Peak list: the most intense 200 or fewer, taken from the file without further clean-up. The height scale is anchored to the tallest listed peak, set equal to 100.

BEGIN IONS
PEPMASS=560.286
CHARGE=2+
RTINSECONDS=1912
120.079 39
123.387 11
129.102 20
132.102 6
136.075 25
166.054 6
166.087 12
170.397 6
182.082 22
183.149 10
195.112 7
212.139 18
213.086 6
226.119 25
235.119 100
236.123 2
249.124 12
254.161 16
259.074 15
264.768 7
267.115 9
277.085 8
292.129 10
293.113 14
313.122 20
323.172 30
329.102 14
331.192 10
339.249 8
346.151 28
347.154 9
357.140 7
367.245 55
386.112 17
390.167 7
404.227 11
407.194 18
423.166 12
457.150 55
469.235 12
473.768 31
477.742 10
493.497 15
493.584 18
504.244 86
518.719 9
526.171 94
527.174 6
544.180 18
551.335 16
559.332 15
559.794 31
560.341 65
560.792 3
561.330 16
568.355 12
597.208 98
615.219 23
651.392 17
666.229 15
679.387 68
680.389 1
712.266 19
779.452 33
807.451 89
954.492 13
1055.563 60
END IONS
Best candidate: RPLPSQQM(ox)F
Confidence in the match: 99%
Modified residues: oxidation on M8 | Elemental formula: C49H78N14O14S | Bond coverage: 6 of 8 | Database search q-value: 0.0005 | Protein: Protein disulfide-isomerase TMX3 (TMX3, Q96JJ7) | Location: 135-143 | Protein's organism: Homo sapiens | Measured neutral mass: 1118.557 Da | Stretches of unproven order: R1-P2, P4-S5
Fragment annotation: imm. F (120.079), y1 (166.087), y2-64 (249.124), b2 (254.161), y2 (313.122), b6-18^2 (331.192), a3 (339.249), b3 (367.245), b7^2 (404.227), b8-17^2 (469.235), b8^2 (477.742), b5 (551.335), a6 (651.392), b6 (679.387), b6+i (680.389), a7 (779.452), b7 (807.451), b8 (954.492)

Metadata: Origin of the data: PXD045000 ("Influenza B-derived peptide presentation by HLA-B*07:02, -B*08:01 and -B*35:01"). Source organism: Homo sapiens. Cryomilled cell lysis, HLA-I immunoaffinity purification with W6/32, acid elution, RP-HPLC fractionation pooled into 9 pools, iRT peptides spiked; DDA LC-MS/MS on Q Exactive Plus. Recorded for this sample: strain: C1R.B*35:01; material: B-lymphoblastoid cells; genotype: transfected with HLA-B*35:01; treatment: uninfected; extract: HLA class I peptides immunopurified with W6/32 antibody; fraction: pool 7. Keep in mind that nobody digested this sample with a protease before measuring it.